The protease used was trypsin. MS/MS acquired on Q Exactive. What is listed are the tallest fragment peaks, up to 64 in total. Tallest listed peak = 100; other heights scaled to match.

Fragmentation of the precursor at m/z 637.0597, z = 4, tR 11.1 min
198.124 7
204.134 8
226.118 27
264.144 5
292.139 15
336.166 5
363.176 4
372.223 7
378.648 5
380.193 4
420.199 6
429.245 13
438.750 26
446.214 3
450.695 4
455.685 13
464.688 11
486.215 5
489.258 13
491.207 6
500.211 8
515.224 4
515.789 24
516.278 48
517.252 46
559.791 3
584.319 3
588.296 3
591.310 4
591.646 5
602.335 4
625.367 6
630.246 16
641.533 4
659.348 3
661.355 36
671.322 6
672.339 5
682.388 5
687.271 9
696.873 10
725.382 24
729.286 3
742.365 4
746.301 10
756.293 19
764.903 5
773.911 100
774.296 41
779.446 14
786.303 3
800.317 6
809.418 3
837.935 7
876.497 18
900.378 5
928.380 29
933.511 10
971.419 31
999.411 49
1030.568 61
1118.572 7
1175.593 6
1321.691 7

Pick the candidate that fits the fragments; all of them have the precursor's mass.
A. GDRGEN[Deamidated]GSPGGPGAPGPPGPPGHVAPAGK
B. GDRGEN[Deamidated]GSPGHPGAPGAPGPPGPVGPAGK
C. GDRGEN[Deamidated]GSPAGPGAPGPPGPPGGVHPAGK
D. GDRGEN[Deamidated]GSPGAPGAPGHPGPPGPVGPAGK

GDRGEN[Deamidated]GSPGAPGAPGHPGPPGPVGPAGK, choice D. The number of matched b and y ions is 11 for A, 20 for B, 17 for C and 29 for D.

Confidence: firm, 98%
Ions assigned: 773.911 = y18++ | 1030.568 = y12 | 999.411 = b11 | 516.278 = y18+++ | 517.252 = internal PGAPGH | 774.296 = b8 | 661.355 = y15++ | 971.419 = a11 | 928.380 = b10 | 226.118 = internal PGA | 438.750 = y10++ | 725.382 = y17++ | 515.789 = y12++ | 756.293 = b8-H2O | 876.497 = y10 | 630.246 = b6 | 292.139 = internal PGH | 779.446 = y9 | 429.245 = y5 | 455.685 = b10-H2O++ | 464.688 = b10++ | 746.301 = a8 | 933.511 = y11 | 696.873 = y16++ | 687.271 = b7 | 204.134 = y2 | 500.211 = b11++ | 837.935 = y20++ | 372.223 = y4 | 1321.691 = y15 | 491.207 = b11-H2O++ | 625.367 = y7 | 378.648 = b8-H2O++ | 591.646 = y21+++ M+1 | 900.378 = a10 | 682.388 = y8 | 515.224 = b5 | 380.193 = internal PGAPG | 363.176 = internal APGH | 591.310 = y21+++ | 446.214 = internal PGHPG | 809.418 = y19++ | 584.319 = y13++